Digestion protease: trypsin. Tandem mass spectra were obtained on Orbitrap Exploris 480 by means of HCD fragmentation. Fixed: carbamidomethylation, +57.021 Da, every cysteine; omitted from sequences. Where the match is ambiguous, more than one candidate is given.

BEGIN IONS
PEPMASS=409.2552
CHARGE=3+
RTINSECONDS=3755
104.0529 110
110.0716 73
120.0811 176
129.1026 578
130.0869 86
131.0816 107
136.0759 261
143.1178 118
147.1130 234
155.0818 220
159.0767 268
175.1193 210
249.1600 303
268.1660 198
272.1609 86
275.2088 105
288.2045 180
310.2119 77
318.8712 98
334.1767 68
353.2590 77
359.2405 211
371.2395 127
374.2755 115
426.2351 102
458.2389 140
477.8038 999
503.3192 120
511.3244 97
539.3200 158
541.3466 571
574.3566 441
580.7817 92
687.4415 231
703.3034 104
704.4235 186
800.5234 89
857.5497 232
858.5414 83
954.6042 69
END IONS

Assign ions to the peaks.
147.1130 (y1 +K); 275.2088 (y2 +K); 374.2755 (y3 +V); 503.3192 (y4 +E); 574.3566 (y5 +A); 687.4415 (y6 +I); 800.5234 (y7 +L); 857.5497 (y8 +G); 954.6042 (y9 +P); 477.8038 (y9++); 318.8712 (y9+++); 159.0767 (b2 +TG); 272.1609 (b3 +L); 426.2351 (b5 +PG); 539.3200 (b6 +L); 129.1026 (y1-H2O); 130.0869 (y1-NH3); 131.0816 (a2); 511.3244 (a6); 155.0818 (internal PG); 268.1660 (internal GLP)

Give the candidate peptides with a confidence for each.
TGLPGLIAEVKK, 99%